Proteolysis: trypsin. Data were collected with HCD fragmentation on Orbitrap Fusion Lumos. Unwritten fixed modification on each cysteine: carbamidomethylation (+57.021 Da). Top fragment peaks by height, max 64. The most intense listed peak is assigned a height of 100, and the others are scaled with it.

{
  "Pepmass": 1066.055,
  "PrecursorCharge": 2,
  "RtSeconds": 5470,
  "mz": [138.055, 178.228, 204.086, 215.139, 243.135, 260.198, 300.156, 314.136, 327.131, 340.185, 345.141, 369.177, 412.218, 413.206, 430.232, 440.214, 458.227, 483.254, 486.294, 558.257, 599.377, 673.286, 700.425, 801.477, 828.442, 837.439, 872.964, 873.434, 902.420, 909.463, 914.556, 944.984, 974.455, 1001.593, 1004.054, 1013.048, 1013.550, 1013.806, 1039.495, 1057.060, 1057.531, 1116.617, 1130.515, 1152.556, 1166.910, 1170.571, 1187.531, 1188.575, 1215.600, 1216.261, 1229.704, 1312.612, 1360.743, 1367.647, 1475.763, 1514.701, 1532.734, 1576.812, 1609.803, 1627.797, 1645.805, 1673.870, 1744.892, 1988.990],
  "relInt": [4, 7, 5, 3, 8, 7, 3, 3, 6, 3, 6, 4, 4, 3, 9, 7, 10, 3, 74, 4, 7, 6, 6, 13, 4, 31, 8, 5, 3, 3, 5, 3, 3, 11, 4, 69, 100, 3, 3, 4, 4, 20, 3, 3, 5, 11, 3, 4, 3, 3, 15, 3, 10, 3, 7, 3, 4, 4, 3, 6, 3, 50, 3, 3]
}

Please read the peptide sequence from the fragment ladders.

The neutral mass of the precursor (m/z 1066.055, 2+) is 2130.095 Da.

From the C-terminus, the y series, with water plus one proton (19.018) as its origin:
y2 260.198: +241.180 = a gap that may be K + L/I (this step gives no order)
y4 486.294: +226.096 = a gap that may be E + P (this step gives no order)
y5 599.377: +113.083 = L/I
y6 700.425: +101.048 = T
y7 801.477: +101.052 = T
y8 914.556: +113.079 = L/I
y9 1001.593: +87.037 = S
y10 1116.617: +115.024 = D
y11 1229.704: +113.087 = L/I
y12 1360.743: +131.039 = M
y13 1475.763: +115.020 = D
y14 1576.812: +101.049 = T
y15 1673.870: +97.058 = P
y16 1744.892: +71.022 = A
Last y ion to whole peptide (MH+): 386.21 = an unassigned stretch

b series, read from the N-terminus, beginning at a proton (1.007):
b2 243.135: +242.128 = a gap that may be E + L/I, or K + N (this step gives no order)
b3 300.156: +57.021 = G
b5 458.227: +158.071 = a gap that may be A + S, or G + T (this step gives no order)
b ion 1130.515: +672.288 = an unassigned stretch
b ion 1645.805: +515.290 = an unassigned stretch

From b 300.156, y 1744.892 and the neutral mass: 87.06 = S

Putting the steps together: <gap 242.128>GSAPTDMLDSLTTL<gap 226.096><gap 241.180>. This is not a full sequence. L = Leu or Ile.

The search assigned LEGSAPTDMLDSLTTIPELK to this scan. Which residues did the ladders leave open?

LE accounts for the 242.128 gap (calc. 242.127).
PE accounts for the 226.096 gap (calc. 226.095).
LK accounts for the 241.180 gap (calc. 241.179).
Its calculated mass is 2130.077 Da, and the precursor gives 2130.095.

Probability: 90%
Ions assigned:
486.294 y4
1673.870 y15
837.439 y15²⁺
1116.617 y10
1229.704 y11
801.477 y7
1001.593 y9
458.227 b5
1360.743 y12
430.232 a5
243.135 b2
872.964 y16²⁺
260.198 y2
440.214 b5-H2O
599.377 y5
1475.763 y13
700.425 y6
1627.797 b16-H2O
673.286 PTDMLD internal
345.141 EGSA internal
914.556 y8
558.257 PTDML internal
1576.812 y14
1057.531 prec-NH3²⁺
369.177 b4-H2O
828.442 y15-H2O²⁺
1514.701 b15-H2O
215.139 a2
300.156 b3
1744.892 y16
1645.805 b16
340.185 IPE internal
314.136 PTD internal
944.984 y18²⁺
1130.515 b11
1312.612 b13-H2O